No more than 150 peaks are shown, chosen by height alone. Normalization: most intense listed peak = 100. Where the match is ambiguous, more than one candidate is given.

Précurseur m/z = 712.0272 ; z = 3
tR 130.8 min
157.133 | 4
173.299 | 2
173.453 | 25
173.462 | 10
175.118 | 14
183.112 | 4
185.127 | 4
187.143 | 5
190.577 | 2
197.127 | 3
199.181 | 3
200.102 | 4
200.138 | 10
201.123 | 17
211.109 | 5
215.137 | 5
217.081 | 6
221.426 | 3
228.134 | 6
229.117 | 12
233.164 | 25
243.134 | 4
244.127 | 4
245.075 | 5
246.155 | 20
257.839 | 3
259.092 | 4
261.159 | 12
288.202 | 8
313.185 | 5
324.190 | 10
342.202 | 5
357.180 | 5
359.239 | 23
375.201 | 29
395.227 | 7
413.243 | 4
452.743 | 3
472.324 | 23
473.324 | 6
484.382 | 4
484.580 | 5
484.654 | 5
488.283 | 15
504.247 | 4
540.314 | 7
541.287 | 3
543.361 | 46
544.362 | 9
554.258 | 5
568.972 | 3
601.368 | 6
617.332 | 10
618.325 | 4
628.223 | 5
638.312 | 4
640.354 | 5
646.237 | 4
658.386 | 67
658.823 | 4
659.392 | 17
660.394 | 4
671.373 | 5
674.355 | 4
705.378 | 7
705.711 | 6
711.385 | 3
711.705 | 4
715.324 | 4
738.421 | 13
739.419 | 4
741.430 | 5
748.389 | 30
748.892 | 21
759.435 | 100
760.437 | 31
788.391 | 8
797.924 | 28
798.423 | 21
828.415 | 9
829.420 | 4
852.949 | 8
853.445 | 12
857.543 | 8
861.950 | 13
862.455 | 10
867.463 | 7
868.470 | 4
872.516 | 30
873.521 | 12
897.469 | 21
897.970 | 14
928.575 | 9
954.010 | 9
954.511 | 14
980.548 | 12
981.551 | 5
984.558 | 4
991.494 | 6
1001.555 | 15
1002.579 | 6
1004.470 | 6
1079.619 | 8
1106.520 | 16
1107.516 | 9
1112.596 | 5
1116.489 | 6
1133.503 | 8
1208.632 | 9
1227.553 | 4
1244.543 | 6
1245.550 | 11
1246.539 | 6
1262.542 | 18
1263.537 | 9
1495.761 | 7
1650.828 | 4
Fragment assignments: 157.13 int(AL-28) | 175.12 y(1) | 185.13 int(AL) | 187.14 int(LT-28) | 197.13 int(LT-18) | 200.14 int(IN-28) | 215.14 int(LT) | 217.08 int(TD) | 228.13 int(IN) | 233.16 a(2) | 243.13 int(LE) | 245.08 int(DE) | 246.16 y(2) | 259.09 int(EE) | 261.16 b(2) | 359.24 y(3) | 375.20 b(3) | 472.32 y(4) | 473.32 y(4) M+1 | 488.28 b(4) | 543.36 y(5) | 544.36 y(5) M+1 | 617.33 b(5) | 658.39 y(6) | 659.39 y(6) M+1 | 660.39 y(6) M+2 | 674.36 b(6) | 741.43 y(7)-18 | 759.44 y(7) | 760.44 y(7) M+1 | 788.39 b(7) | 872.52 y(8) | 873.52 y(8) M+1 | 1001.56 y(9) | 1004.47 b(9) | 1112.60 y(10)-18 | 1116.49 b(10)-17 | 1133.50 b(10) | 1244.54 b(11)-18 | 1262.54 b(11) | 1263.54 b(11) M+1
Shortlist:
1. FINLEGNTDEELTDALIAR (99%)
Modified residues: none
Chemical formula: C92H148N24O34
Theoretical neutral mass: 2133.0590 Da
Mass error: +0.4 ppm
Share of listed intensity explained: 52%
Source protein: Iron-containing alcohol dehydrogenase (WMQ36_09375, A0ABV1D474)
Protein positions: 306-324
Measured neutral mass: 2133.060 Da
Residues whose order the peaks leave open: F1-I2, T8-D9
Apparently also in the isolation window: EVLAQVSEAEVLEHIAEIR, charge 3, m/z 712.38; its peaks: 229.12 b(2) | 288.20 y(2) | 342.20 b(3) | 601.37 y(5) | 738.42 y(6) | 867.46 y(7) | 980.55 y(8) | 1079.62 y(9) | 1495.76 y(13)

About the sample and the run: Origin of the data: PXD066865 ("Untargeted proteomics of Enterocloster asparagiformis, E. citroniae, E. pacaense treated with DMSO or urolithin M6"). Recorded for this sample: material: cell lysate; treatment: vehicle (DMSO); time: 4 h. enzyme=trypsin. The instrument used was Orbitrap Fusion.